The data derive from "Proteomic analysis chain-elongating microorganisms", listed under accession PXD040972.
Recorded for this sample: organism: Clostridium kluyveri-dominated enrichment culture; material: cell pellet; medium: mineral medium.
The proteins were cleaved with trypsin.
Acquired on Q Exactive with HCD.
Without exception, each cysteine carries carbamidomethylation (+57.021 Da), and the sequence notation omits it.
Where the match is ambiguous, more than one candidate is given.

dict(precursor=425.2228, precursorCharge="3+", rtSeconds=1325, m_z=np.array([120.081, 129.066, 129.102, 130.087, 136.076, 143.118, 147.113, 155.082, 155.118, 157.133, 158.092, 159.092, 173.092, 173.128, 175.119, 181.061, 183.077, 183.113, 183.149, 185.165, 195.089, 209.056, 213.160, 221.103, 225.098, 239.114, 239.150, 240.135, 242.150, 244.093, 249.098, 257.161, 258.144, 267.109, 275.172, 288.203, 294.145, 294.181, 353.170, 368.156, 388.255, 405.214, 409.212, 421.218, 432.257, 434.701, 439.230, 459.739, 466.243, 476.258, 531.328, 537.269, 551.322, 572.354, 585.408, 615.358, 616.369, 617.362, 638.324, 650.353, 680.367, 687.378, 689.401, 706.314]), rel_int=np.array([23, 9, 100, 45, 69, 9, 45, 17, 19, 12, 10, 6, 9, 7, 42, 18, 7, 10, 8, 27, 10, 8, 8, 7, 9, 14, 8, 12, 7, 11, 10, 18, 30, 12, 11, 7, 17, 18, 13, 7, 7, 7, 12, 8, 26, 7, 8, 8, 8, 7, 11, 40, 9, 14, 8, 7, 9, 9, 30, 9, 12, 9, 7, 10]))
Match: QNLTHEYIQK [almost certain, 99%]
Mods: none; Elemental formula: C56H88N16O18; Calculated mass: 1272.6463 Da; Explained intensity: 43%; Bond coverage: 7 of 9; Neutral mass: 1272.647 Da; Order taken from the database: Q1-L3
Fragment annotation: y1 (147.113), y2 (275.172), y3 (388.255), y4 (551.322), y5 (680.367), y6²⁺ (409.212), y7²⁺ (459.739), y1-H2O (129.102), y1-NH3 (130.087), y2-H2O (257.161), y2-NH3 (258.144), b2-H2O (225.098), b4-H2O (439.230), b6-NH3 (706.314), b6-H2O²⁺ (353.170), b7-H2O²⁺ (434.701), THE internal (368.156), YIQ internal (405.214), NLTH internal (466.243), imm Y (136.076)